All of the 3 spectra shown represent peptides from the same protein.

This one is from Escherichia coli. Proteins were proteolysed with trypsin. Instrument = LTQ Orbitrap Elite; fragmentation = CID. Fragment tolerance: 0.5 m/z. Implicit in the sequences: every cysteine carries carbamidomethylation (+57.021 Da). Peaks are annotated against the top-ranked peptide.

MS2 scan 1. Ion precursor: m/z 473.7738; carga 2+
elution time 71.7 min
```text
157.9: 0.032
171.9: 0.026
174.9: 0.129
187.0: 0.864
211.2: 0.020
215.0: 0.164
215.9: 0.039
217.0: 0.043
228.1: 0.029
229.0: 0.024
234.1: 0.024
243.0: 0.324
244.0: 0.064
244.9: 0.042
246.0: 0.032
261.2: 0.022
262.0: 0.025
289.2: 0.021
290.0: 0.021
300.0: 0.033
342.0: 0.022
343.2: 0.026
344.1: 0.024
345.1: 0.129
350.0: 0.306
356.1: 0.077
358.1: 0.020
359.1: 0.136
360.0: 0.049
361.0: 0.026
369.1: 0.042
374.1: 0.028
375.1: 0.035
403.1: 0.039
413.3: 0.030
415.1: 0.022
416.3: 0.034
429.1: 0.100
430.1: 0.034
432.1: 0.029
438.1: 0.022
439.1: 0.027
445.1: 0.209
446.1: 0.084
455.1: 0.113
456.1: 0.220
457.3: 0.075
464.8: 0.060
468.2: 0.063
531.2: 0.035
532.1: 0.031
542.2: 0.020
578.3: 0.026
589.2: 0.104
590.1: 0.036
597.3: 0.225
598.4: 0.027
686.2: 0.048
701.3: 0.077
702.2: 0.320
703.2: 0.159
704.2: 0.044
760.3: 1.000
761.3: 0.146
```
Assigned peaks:
187.0: y2
350.0: y3
369.1: b3
429.1: b7^2+
468.2: b4
597.3: b5
598.4: b5 isotope
760.3: b6
761.3: b6 isotope
Suggested sequence: RLVVEYPA [fairly confident, 95%]

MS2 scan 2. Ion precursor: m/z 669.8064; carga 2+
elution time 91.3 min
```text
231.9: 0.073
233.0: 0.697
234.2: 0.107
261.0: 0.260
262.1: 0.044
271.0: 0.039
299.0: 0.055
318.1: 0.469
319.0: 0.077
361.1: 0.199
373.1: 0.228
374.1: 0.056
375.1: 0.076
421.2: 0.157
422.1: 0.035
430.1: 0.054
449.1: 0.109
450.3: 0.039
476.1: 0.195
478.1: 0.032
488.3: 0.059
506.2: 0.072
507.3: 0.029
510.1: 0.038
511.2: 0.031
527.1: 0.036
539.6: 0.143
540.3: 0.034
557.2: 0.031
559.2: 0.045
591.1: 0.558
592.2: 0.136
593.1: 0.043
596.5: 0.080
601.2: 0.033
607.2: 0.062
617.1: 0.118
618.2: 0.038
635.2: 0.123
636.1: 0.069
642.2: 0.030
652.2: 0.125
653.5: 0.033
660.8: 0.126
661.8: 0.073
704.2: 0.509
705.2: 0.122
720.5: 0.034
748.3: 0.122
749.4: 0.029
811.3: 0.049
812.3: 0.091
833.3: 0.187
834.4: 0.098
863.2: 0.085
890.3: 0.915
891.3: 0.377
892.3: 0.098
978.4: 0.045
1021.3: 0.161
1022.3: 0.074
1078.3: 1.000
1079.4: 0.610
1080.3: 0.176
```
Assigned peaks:
231.9: y2
233.0: a2
261.0: b2
318.1: b3
361.1: y3
421.2: a4
449.1: b4
450.3: b4 isotope
476.1: y4
478.1: a5
488.3: b5-H2O
506.2: b5
507.3: b5 isotope
539.6: y10^2+
591.1: y5
592.2: y5 isotope
607.2: a6
617.1: b6-H2O
618.2: b6-H2O isotope
635.2: b6
660.8: precursor-H2O^2+
704.2: y6
705.2: y6 isotope
748.3: b7
749.4: b7 isotope
833.3: y7
834.4: y7 isotope
863.2: b8
890.3: y8
891.3: y8 isotope
978.4: b9
1021.3: y9
1022.3: y9 isotope
1078.3: y10
1079.4: y10 isotope
Suggested sequence: FIGMGEIDDEGR [confident, 99%]

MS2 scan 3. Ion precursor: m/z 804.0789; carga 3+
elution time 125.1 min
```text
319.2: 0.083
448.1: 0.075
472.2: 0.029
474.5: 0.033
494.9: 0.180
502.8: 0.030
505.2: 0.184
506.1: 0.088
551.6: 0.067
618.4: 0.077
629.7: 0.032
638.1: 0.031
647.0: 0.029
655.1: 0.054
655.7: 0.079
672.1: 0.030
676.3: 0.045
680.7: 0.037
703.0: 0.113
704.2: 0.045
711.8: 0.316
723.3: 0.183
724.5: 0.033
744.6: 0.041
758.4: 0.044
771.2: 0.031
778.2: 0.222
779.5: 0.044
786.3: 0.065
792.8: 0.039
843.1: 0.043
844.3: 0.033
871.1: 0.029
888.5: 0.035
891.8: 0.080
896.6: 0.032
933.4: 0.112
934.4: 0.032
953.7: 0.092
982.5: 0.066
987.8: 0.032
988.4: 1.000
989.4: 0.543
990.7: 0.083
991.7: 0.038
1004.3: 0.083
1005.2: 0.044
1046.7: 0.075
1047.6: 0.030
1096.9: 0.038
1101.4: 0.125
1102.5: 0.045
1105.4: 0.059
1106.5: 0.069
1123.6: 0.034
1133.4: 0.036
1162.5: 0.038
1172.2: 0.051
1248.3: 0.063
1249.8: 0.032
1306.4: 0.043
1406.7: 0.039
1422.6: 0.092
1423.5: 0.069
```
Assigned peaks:
319.2: y3
448.1: y4
494.9: y9^2+
502.8: b11^2+
505.2: y5
618.4: y6
703.0: b15-H2O^2+
711.8: b15^2+
723.3: b8
724.5: b8 isotope
778.2: y7
933.4: b10
934.4: b10 isotope
953.7: b19^2+
988.4: y9
989.4: y9 isotope
1004.3: b11
1005.2: b11 isotope
1101.4: y10
1102.5: y10 isotope
1105.4: b12
1162.5: b13
1406.7: y13
1422.6: b15
1423.5: b15 isotope
Suggested sequence: AGHTGALDPLATGM(ox)LPICLGEATK [confident, 99%]

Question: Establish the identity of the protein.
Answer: tRNA pseudouridine synthase B (truB, P60342).

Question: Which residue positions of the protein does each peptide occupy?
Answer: AGHTGALDPLATGMLPICLGEATK (41-64), FIGMGEIDDEGR (291-302), RLVVEYPA (307-314).

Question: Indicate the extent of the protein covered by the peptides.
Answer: 44 of 314 residues covered (14%).